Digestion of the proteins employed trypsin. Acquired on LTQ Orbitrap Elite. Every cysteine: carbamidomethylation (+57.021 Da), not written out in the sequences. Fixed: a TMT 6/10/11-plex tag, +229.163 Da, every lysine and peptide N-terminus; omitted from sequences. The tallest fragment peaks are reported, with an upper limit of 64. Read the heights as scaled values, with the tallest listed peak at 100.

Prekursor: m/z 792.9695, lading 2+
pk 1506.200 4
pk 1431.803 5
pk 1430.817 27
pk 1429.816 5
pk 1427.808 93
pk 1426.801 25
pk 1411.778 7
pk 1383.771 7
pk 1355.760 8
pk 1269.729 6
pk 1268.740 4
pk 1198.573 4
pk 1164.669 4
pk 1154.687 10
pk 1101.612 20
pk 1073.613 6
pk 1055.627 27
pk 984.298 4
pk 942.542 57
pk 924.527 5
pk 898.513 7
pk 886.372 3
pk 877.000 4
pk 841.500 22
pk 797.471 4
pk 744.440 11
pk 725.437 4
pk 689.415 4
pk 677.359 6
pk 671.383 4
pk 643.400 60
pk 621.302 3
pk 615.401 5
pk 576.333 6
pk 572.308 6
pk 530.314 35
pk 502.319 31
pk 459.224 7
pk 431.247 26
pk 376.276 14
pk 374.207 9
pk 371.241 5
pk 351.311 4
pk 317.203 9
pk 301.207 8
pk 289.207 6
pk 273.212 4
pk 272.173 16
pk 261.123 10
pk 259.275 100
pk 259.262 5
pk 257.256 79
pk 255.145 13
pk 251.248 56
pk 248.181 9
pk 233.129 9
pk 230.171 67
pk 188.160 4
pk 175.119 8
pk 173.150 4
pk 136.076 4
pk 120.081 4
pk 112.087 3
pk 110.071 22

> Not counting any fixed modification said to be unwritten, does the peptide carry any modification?
The answer is no.

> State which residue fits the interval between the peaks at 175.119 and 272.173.
Subtraction gives 97.054, which matches the residue mass of proline (P) (97.053).

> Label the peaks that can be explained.
175.119 is y1 | 272.173 is y2 | 371.241 is y3 | 744.440 is y6 | 942.542 is y8 | 1055.627 is y9 | 1154.687 is y10 | 1268.740 is y11 | 317.203 is b1 | 431.247 is b2 | 530.314 is b3 | 643.400 is b4 | 841.500 is b6 | 1101.612 is b8 | 255.145 is y2-NH3 | 924.527 is y8-H2O | 289.207 is a1 | 502.319 is a3 | 615.401 is a4 | 374.207 is int. PYI | 459.224 is int. PTPY | 572.308 is int. PTPYI | 112.087 is Imm-R-NH3 | 136.076 is Imm-Y | 230.171 is whole tag

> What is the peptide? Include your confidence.
SNVLPTPYIVPR
P(correct): 99%
Runners-up: none

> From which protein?
Coronin (MGAL_10B069453, A0A8B6CM73), residues 343 to 354.